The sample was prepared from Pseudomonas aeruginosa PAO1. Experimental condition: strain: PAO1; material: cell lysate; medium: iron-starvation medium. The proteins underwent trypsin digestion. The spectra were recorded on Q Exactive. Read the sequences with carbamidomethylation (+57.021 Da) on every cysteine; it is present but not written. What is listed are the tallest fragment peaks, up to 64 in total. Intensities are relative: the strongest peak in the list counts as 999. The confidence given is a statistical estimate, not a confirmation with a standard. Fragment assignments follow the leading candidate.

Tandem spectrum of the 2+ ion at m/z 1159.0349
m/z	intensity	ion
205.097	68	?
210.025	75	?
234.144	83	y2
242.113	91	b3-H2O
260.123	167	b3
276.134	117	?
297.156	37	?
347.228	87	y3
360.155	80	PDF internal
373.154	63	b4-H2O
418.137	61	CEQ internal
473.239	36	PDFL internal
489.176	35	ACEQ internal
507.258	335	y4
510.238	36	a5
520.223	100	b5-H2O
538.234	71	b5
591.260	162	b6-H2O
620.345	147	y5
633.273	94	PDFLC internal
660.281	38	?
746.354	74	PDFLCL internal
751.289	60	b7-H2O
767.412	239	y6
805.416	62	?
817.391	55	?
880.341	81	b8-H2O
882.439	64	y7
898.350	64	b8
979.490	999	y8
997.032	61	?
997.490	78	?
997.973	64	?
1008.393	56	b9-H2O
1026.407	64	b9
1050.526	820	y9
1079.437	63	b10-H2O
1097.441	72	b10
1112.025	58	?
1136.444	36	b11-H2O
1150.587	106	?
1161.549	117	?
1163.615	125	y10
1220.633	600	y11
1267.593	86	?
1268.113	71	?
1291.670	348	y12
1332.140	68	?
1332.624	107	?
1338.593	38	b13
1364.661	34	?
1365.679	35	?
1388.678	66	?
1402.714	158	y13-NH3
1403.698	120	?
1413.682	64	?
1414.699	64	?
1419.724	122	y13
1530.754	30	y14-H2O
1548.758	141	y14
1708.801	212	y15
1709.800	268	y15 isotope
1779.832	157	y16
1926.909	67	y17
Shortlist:
1) TGTMFACEQAGIAPDFLCLSK - almost certain, 99%
Modifications: only the fixed ones | Elemental formula: C100H157N25O32S3 | Monoisotopic mass: 2316.0589 Da | Precursor error: -1.6 ppm | Intensity explained: 80% | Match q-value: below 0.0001 | Protein match: Adenosylmethionine-8-amino-7-oxononanoate aminotransferase (bioA, Q9I693) | Residues: 264-284 | Neutral mass: 2316.055 Da | Residues whose order the peaks leave open: T1-T3, S20-K21